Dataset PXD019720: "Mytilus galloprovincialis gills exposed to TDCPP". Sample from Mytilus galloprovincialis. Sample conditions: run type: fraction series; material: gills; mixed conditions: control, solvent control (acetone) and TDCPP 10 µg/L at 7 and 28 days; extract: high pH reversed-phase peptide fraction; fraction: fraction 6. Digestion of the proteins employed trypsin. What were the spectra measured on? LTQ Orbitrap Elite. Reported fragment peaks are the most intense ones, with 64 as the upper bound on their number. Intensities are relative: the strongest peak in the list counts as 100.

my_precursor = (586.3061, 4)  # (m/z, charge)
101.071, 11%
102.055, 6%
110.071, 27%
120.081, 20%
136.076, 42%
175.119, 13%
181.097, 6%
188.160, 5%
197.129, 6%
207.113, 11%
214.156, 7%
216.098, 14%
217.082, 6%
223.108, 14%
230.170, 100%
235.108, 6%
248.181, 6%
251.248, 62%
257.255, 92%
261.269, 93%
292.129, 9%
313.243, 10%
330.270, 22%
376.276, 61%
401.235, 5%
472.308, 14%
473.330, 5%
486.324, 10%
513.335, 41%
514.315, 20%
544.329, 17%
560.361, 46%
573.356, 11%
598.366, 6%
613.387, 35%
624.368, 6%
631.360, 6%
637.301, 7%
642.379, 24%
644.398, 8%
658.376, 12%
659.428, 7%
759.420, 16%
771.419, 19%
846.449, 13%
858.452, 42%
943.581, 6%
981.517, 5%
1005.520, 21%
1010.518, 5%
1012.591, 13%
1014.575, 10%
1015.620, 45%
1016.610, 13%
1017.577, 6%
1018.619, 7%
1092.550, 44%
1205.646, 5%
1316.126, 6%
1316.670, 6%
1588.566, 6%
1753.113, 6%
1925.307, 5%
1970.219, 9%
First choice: TNK(+229.16)ADSYQISFSEEHK(+229.16) (near certain, 99%)
PTMs: a TMT 6/10/11-plex tag on K3 and a TMT 6/10/11-plex tag on K16
Elemental formula: C97[13C]8H162N24[15N]2O34
Calculated mass: 2341.1956 Da
Share of listed intensity explained: 46%
Bonds covered: 13 of 15
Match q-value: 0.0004
Order not fixed by the main ion series: T1-N2, Y7-Q8
Assigned peaks:
101.071	Q immonium
102.055	E immonium
110.071	H immonium
120.081	F immonium
136.076	Y immonium
216.098	b2
230.170	intact tag
376.276	y1
513.335	y2
544.329	internal K(+229.16)AD
573.356	b3
624.368	y3-H2O
631.360	internal K(+229.16)ADS
642.379	y3
644.398	b4
658.376	internal NK(+229.16)AD
759.420	b5
771.419	y4
846.449	b6
858.452	y5
1005.520	y6
1092.550	y7
1205.646	y8
1316.670	y9-NH3